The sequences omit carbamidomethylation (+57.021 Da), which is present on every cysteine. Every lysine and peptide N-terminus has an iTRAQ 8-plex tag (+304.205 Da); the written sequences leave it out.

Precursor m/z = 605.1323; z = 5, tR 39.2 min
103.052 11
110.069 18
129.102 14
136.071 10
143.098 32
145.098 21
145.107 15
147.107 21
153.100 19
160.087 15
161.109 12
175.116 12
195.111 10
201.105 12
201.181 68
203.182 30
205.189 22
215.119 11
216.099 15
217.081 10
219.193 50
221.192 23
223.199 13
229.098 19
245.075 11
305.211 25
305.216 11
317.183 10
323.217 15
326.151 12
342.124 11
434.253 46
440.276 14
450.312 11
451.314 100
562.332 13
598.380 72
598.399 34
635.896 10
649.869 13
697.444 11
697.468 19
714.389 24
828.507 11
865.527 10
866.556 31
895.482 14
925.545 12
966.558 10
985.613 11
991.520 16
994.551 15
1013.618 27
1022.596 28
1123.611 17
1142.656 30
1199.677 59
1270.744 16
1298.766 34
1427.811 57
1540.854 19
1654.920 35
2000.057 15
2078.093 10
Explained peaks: 195.111: int(PP), 201.105: int(PM-CO), 216.099: int(NT), 217.081: int(TD), 229.098: int(PM), 245.075: int(DE), 305.211: whole tag, 326.151: int(PPM), 434.253: b1, 451.314: y1, 598.380: y2, 649.869: b6(2+), 697.444: y3, 714.389: b7(2+), 828.507: y4, 866.556: b2, 925.545: y5, 985.613: a3, 991.520: b12-H2O(2+), 1013.618: b3, 1022.596: y6, 1142.656: b4, 1199.677: b5, 1298.766: b6, 1427.811: b7, 1540.854: b8, 1654.920: b9, 2000.057: b12
Assignment: EKFEGVELNTDEPPMVFK
Assignment confidence: almost certain, 99%
Modifications: only the fixed ones
Molecular formula: C116[13C]21H217N30[15N]3O40S
Calculated mass: 3020.6297 Da
Mass error: -1.5 ppm
Intensity explained: 54%
Cleavages seen: 15 of 17
Organism: Mus musculus

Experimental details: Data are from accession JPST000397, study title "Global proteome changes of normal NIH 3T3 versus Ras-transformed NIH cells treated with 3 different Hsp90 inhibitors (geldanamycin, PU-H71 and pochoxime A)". Organism(s): Mus musculus. The sample: material: cultured fibroblast cells; time: 24 h treatment; medium: DMEM with 10% fetal bovine serum; mixed in run: normal NIH-3T3 and Ras-transformed NIH-3T3 cells treated with vehicle (DMSO), geldanamycin, PU-H71 or pochoxime A. Cleaved with trypsin. Which instrument? TripleTOF 5600.